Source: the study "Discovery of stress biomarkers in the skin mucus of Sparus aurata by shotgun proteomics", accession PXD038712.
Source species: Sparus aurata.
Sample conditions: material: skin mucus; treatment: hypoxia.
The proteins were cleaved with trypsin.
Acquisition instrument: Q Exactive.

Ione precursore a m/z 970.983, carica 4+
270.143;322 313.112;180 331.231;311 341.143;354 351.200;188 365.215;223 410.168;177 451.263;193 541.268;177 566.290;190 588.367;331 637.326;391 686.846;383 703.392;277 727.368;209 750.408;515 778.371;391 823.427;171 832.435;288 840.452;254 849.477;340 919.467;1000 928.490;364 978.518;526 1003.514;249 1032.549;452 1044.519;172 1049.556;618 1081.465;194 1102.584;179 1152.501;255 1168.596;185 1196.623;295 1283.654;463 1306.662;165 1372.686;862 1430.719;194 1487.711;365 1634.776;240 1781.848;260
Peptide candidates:
#1 GLQNQSVLYVQDSLDAPATVFFDPNELSEDGTVALK: fairly high, 90%
Calculated monoisotopic mass: 3879.9054 Da
Cleavages seen: 15 of 35
From protein: Prolyl endopeptidase (LOC115579481, A0A671VTG7)
Protein positions: 143-178
Taxon: Sparus aurata
Measured neutral mass: 3879.903 Da
Order not fixed by the main ion series: G1-Q5, S6-V7, Q11-V20, P24-E26, G31-V33, A34-K36
Assigned peaks:
270.143  int(PAT)
331.231  y3
341.143  int(PNE)
410.168  int(FFD)
541.268  b5
588.367  y6
686.846  y13^2
703.392  y7
727.368  b7
823.427  b8-NH3
832.435  y8
840.452  b8
919.467  y9
1003.514  b9
1032.549  y10
1102.584  b10
1372.686  y13
1487.711  y14
1634.776  y15
1781.848  y16